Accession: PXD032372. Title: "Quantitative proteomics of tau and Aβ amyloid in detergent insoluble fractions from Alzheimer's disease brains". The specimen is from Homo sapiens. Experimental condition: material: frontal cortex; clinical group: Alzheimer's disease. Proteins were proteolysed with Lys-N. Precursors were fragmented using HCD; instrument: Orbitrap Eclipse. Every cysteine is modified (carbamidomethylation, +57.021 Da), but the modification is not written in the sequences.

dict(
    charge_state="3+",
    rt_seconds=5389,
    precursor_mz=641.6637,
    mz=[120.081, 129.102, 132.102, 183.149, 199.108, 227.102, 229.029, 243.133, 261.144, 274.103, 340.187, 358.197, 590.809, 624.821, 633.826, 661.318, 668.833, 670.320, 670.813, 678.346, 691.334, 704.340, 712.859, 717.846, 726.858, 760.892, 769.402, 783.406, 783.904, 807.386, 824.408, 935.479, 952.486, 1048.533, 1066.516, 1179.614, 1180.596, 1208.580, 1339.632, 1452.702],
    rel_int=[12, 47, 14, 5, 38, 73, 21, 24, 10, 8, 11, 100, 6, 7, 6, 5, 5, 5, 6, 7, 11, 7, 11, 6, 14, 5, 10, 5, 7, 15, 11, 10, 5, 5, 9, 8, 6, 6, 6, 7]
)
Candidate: KVSSFEEKMISDAIPEL
Certainty: 99%
Next best: none in contention
Precursor error: -0.7 ppm; Matched intensity: 71%; Cleavages seen: 11 of 16; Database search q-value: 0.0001; Taxon: Homo sapiens; Neutral mass: 1921.969 Da; Order not fixed by the main ion series: K1-E6
Marked peaks:
132.102: y1+ +L
261.144: y2+ +E
358.197: y3+ +P
678.346: b6+
807.386: b7+ +E
935.479: b8+ +K
1066.516: b9+ +M
1179.614: b10+ +I
633.826: b11++ +S
691.334: b12++ +D
1452.702: b13+ +A
726.858: b13++
783.406: b14++ +I
243.133: y2-H2O+
340.187: y3-H2O+
661.318: b6-NH3+
624.821: b11-H2O++
717.846: b13-H2O++
199.108: internal-PE-CO
227.102: internal-PE
274.103: internal-SDA
120.081: imm F
783.904: b14++ 13C